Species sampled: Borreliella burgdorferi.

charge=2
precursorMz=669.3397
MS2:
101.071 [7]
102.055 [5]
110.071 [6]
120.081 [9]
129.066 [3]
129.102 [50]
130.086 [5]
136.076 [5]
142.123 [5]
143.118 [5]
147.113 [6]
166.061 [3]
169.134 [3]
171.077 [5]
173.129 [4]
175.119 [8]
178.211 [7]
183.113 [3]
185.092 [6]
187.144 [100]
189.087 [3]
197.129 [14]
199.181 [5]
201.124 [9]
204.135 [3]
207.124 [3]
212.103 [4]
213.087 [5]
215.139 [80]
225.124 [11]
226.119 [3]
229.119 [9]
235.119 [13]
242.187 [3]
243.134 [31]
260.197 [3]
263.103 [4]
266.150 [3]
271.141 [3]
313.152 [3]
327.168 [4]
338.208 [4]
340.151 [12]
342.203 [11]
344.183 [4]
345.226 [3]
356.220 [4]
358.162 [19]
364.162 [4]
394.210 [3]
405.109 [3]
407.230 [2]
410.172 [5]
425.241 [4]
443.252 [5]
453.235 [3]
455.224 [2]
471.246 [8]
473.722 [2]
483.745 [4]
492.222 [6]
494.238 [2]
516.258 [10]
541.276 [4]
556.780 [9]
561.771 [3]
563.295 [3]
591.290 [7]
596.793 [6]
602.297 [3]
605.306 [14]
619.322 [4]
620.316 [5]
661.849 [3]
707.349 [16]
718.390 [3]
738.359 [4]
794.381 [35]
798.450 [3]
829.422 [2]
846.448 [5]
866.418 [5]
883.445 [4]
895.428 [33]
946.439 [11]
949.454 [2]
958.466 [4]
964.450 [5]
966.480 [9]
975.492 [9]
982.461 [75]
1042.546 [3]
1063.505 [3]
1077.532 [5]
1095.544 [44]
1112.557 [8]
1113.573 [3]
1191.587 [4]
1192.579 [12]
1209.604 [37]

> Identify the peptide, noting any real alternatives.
{"LELSNQLIQLS[Phospho]": "99%"}

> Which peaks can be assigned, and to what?
immonium Q (101.071), immonium E (102.055), y2-H3PO4 (201.124), a2 (215.139), b2-H2O (225.124), b2 (243.134), b3-H2O (338.208), b3 (356.220), b4-H2O (425.241), b4 (443.252), y7 (895.428), y8-H2O (964.450), y8 (982.461), y9-H2O (1077.532), y9 (1095.544)

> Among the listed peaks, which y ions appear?
y7, y8 and y9.